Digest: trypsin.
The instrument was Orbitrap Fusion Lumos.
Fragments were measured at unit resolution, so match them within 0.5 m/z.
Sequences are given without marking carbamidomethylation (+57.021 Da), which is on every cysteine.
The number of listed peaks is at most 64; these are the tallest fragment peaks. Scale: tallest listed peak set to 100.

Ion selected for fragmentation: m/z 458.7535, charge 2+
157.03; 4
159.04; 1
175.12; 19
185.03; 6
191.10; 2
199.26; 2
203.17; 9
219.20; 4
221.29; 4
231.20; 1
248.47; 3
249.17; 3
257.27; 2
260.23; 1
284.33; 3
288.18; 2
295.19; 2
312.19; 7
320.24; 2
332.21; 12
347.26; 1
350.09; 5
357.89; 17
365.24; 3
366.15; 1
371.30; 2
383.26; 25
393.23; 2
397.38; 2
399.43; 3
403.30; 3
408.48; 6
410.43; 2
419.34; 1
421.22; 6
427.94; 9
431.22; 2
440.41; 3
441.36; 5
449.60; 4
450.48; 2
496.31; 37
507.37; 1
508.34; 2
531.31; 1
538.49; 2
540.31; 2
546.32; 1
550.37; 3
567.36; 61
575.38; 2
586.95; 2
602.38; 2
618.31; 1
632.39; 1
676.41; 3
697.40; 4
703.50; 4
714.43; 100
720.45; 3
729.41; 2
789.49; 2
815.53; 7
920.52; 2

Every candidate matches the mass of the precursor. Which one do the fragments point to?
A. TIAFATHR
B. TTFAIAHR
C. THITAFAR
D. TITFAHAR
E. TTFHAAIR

Option B. Matched fragment ions of the b and y series: 5 for A, 15 for B, 5 for C, 5 for D and 11 for E.

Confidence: 99%
Peak assignments: 157.03 is y1-H2O, 175.12 is y1 or a2, 185.03 is b2-H2O, 203.17 is b2, 284.33 is y5²⁺, 312.19 is y2, 332.21 is b3-H2O, 350.09 is b3, 357.89 is y6²⁺, 365.24 is y3-H2O, 383.26 is y3, 403.30 is b4-H2O, 421.22 is b4, 496.31 is y4, 550.37 is y5-NH3, 567.36 is y5, 697.40 is y6-NH3, 714.43 is y6, 815.53 is y7